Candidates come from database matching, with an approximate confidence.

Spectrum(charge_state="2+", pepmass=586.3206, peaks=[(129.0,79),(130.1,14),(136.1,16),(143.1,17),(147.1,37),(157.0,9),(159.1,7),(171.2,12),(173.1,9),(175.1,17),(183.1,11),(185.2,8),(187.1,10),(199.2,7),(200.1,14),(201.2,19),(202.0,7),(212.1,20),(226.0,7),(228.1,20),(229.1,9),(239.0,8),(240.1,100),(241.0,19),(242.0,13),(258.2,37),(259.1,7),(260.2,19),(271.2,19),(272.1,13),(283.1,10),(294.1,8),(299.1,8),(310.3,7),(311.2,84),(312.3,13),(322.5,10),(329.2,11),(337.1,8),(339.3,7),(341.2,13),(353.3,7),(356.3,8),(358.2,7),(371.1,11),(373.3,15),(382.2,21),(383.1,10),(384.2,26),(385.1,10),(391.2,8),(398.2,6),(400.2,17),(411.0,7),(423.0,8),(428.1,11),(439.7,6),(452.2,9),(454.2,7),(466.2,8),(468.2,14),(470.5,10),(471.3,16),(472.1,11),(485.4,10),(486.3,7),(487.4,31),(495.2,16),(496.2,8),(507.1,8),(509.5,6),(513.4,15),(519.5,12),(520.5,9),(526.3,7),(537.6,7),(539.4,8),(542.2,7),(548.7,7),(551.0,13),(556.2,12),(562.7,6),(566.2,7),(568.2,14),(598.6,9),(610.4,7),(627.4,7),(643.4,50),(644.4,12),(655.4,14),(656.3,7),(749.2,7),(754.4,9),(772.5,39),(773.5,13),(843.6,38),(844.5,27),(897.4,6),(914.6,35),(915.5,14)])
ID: no peptide assigned

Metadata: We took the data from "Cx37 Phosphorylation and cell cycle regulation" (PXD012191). Sample source (organism): Mus musculus. Sample details: strain: iRin37-WT (rat insulinoma cell line); material: cells, immunoprecipitated Cx37 gel band; genotype: doxycycline-inducible wild type Cx37; time: 24 h doxycycline induction; extract: Cx37 immunoprecipitation, in-gel trypsin digest. Acquisition instrument: Orbitrap Fusion Lumos. Fragments were measured at unit resolution, so match them within 0.5 m/z.